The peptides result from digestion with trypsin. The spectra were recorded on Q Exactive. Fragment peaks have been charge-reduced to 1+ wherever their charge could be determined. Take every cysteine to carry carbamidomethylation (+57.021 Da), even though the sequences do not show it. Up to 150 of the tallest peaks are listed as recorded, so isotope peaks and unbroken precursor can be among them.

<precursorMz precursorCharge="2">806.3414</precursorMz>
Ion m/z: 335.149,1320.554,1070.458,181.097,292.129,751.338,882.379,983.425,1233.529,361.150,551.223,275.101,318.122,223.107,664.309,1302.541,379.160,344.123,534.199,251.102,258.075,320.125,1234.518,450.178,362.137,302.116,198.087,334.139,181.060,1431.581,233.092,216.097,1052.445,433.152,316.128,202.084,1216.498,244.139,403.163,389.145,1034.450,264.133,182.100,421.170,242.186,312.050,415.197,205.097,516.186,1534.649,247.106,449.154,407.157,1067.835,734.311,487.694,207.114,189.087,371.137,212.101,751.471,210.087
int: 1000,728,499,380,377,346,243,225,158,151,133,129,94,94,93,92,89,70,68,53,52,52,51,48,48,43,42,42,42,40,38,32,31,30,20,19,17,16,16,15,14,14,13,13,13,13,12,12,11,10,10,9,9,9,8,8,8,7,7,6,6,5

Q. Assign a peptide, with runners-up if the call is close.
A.
1. YQSYSTMSITDCR - 0.99

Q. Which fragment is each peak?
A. y2 at 335.149 | y3 at 450.178 | y4 at 551.223 | y5 at 664.309 | y6 at 751.338 | y7 at 882.379 | y8 at 983.425 | y9 at 1070.458 | y10 at 1233.529 | y11 at 1320.554 | b2 at 292.129 | b3 at 379.160 | y2-NH3 at 318.122 | y3-NH3 at 433.152 | y4-NH3 at 534.199 | y6-NH3 at 734.311 | y9-H2O at 1052.445 | y10-NH3 at 1216.498 | y11-H2O at 1302.541 | y12-NH3 at 1431.581 | b2-NH3 at 275.101 | b3-H2O at 361.150 | b3-NH3 at 362.137 | a2 at 264.133 | internal ST at 189.087 | internal QS-H2O at 198.087 | internal QS at 216.097 | internal SY-CO at 223.107 | internal SY-H2O at 233.092 | internal SY at 251.102 | internal STM-H2O at 302.116 | internal STM at 320.125 | internal STMS at 407.157

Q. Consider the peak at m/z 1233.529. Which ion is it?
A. Ion y10 is the peak at m/z 1233.529: the last 10 residues (YSTMSITDCR), charge 1+.

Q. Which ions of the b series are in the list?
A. b2 and b3.